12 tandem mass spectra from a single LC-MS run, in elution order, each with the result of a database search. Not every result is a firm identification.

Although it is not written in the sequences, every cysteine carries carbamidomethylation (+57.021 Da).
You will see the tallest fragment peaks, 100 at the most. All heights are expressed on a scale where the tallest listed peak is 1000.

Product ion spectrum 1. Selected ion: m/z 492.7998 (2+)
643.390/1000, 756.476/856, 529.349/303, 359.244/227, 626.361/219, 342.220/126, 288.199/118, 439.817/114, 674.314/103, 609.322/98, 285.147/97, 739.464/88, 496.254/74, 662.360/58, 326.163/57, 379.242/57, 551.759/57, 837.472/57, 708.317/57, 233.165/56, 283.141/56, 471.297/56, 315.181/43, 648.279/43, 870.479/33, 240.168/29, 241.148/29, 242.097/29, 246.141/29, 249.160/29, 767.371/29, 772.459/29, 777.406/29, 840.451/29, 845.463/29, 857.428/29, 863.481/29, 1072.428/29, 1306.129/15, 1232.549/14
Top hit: none found
Neutral mass: 983.585 Da

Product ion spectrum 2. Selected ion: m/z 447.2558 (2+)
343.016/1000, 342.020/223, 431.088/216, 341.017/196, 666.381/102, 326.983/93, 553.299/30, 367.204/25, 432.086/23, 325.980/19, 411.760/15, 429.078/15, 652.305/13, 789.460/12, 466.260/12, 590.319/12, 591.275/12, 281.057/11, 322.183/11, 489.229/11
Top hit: NLLSVGYK
Confidence: highly likely
Chemical formula: C41H68N10O12; Precursor mass error: -5.3 ppm; Neutral mass: 892.497 Da; Residues the ladder does not order: N1-L2, G6-K8
Peak identities:
- 367.20: y3 +GYK
- 466.26: y4 +V
- 553.30: y5 +S
- 666.38: y6 +L

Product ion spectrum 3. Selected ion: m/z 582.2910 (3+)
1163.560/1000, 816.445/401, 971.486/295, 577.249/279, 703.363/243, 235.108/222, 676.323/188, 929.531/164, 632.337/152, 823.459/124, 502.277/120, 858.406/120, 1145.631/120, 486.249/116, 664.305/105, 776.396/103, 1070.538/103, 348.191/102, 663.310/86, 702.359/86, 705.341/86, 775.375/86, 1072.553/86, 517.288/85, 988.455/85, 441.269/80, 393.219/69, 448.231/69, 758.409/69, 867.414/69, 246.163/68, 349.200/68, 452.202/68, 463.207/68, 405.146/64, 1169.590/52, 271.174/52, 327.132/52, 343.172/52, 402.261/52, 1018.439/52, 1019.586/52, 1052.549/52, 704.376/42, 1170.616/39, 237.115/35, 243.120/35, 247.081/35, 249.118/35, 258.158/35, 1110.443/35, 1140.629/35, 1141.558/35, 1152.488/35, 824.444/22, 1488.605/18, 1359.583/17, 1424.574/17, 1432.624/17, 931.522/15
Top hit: unassigned
Neutral mass: 1743.851 Da

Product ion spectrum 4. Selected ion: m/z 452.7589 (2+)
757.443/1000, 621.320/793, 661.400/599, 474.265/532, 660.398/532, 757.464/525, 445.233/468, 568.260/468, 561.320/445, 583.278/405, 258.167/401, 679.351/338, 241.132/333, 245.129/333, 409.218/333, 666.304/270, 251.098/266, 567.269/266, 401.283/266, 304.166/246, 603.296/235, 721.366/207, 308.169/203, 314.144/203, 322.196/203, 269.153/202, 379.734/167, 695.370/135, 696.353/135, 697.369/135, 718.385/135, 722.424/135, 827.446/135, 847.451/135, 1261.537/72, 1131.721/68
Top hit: FPVVDLSK
Confidence: about even
Neutral mass: 903.503 Da
Peak identities:
- 561.32: y5
- 660.40: y6 +V
- 757.44: y7 +P
- 245.13: b2 +FP
- 445.23: y4-NH3

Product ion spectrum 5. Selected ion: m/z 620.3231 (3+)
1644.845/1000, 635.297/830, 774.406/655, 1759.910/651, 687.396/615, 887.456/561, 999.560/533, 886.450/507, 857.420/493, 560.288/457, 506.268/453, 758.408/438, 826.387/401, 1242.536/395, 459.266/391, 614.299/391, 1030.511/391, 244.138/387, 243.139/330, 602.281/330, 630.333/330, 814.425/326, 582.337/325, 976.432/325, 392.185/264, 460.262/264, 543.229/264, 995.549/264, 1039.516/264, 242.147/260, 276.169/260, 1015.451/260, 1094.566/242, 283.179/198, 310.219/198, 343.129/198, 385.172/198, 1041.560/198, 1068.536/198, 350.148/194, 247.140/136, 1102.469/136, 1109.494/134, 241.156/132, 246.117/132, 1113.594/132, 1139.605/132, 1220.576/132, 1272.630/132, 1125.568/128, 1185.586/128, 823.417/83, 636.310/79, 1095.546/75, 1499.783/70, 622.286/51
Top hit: no confident match
Neutral mass: 1857.947 Da

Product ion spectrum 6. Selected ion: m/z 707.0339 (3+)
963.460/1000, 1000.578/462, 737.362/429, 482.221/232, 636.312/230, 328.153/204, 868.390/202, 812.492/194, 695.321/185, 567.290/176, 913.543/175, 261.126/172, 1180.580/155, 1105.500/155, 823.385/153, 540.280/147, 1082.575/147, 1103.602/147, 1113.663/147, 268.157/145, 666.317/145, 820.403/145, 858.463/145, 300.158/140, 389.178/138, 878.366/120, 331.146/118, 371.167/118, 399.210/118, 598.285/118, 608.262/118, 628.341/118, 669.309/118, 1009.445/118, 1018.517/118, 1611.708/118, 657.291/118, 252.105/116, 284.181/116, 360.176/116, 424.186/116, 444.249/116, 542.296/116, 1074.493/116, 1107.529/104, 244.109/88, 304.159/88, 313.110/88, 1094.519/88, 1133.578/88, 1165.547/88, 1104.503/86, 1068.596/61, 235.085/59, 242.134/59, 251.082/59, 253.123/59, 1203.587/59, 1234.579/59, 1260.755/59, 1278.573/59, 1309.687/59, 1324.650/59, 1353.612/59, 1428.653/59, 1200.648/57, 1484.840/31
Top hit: unknown
Neutral mass: 2118.080 Da

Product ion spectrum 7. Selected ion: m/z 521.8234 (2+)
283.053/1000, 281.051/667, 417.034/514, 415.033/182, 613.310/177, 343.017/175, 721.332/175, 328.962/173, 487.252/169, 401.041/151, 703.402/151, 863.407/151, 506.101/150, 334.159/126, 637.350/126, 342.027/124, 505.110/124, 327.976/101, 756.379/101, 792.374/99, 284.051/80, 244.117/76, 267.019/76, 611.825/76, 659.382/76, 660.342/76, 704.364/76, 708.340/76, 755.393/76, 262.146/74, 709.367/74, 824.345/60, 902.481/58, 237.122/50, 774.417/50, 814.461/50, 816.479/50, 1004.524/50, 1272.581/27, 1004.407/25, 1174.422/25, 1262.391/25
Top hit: IIIPGFIGGR
Confidence: about even
Neutral mass: 1041.632 Da
Peak identities:
- 703.40: y7
- 816.48: y8 +I

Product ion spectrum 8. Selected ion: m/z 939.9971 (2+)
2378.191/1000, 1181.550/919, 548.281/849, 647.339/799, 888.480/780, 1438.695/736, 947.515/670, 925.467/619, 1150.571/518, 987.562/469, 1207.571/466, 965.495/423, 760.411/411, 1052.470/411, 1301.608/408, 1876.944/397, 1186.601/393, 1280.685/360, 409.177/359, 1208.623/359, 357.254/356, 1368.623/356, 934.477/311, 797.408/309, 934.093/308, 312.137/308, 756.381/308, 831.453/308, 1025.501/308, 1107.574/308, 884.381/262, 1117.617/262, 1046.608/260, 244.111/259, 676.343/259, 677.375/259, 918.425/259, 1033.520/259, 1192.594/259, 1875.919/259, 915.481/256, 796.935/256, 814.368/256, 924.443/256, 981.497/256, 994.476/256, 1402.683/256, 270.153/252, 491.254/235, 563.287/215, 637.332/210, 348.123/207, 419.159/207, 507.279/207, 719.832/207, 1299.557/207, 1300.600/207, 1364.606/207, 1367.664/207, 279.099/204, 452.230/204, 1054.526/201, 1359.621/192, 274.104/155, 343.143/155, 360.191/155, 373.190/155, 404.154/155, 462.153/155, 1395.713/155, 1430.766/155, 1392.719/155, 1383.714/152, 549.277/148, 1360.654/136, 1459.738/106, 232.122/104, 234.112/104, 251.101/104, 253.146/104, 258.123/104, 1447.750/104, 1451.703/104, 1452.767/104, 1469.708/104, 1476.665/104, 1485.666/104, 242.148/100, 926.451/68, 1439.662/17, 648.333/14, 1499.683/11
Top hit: unknown
Neutral mass: 1877.980 Da

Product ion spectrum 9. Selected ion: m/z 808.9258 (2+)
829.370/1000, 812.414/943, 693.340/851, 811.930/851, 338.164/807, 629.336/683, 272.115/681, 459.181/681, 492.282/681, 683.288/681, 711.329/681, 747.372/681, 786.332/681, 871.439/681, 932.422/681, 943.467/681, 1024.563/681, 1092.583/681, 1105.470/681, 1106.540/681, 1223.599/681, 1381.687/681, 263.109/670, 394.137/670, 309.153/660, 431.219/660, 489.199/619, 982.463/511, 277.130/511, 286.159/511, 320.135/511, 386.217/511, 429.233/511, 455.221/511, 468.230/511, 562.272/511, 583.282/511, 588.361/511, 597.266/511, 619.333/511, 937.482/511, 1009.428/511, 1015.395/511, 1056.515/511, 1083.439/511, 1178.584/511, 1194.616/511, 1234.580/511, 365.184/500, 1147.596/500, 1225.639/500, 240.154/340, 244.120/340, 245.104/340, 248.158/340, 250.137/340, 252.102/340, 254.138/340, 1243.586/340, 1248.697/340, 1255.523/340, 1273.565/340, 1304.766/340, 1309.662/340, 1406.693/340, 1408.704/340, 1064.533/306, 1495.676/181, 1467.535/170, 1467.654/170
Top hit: unknown
Neutral mass: 1615.837 Da

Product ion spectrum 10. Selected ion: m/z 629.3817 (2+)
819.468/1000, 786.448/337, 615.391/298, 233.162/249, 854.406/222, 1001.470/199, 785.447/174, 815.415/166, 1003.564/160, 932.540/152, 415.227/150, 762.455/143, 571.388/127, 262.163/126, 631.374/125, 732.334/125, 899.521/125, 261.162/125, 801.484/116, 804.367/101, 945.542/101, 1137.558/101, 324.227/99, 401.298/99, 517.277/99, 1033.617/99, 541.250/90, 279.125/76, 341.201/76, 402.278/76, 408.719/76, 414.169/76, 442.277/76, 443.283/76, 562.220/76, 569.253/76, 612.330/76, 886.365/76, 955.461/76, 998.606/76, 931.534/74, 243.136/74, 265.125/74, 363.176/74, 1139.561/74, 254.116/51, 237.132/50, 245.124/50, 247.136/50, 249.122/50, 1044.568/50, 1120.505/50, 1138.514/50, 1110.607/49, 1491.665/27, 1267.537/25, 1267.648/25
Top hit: no peptide assigned
Neutral mass: 1256.749 Da

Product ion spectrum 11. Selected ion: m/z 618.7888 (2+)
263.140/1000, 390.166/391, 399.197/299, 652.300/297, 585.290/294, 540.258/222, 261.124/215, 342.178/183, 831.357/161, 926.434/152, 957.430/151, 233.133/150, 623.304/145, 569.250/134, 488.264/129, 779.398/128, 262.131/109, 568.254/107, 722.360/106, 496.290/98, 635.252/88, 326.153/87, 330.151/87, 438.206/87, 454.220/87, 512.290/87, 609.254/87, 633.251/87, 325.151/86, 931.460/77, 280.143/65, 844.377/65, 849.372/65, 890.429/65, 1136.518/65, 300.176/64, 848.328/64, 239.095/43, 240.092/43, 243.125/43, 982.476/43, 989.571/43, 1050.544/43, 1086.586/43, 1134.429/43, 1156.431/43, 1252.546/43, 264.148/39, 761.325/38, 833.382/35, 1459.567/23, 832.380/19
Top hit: unknown
Neutral mass: 1235.563 Da

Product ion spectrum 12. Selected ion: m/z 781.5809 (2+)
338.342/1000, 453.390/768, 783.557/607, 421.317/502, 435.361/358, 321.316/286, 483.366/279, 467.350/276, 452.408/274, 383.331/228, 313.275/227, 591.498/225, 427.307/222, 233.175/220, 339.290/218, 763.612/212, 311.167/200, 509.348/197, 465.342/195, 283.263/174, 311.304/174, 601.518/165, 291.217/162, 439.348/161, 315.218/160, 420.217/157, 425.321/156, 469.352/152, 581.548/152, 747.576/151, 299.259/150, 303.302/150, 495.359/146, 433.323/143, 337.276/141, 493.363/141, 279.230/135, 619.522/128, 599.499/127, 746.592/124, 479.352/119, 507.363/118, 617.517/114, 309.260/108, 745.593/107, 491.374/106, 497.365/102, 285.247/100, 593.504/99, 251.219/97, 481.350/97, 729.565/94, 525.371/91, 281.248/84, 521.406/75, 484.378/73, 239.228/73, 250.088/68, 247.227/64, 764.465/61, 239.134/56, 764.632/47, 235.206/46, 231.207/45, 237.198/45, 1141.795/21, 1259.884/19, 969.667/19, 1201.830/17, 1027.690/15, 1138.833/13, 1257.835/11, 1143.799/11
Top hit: not identified
Neutral mass: 1561.147 Da

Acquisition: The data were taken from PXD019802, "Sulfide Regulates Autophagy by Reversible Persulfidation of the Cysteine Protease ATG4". Sampled organism(s): Arabidopsis thaliana. The study asks whether hydrogen sulfide controls autophagy in Arabidopsis through persulfidation of the cysteine protease ATG4. For proteomics, leaves of soil-grown wild-type plants sprayed with water or abscisic acid (ABA) for 0, 3 and 6 h were enriched for persulfidated proteins. Three biological replicates were analysed by DDA and SWATH-MS. Enzymatic digestion was performed using trypsin. MS/MS acquired on TripleTOF 5600.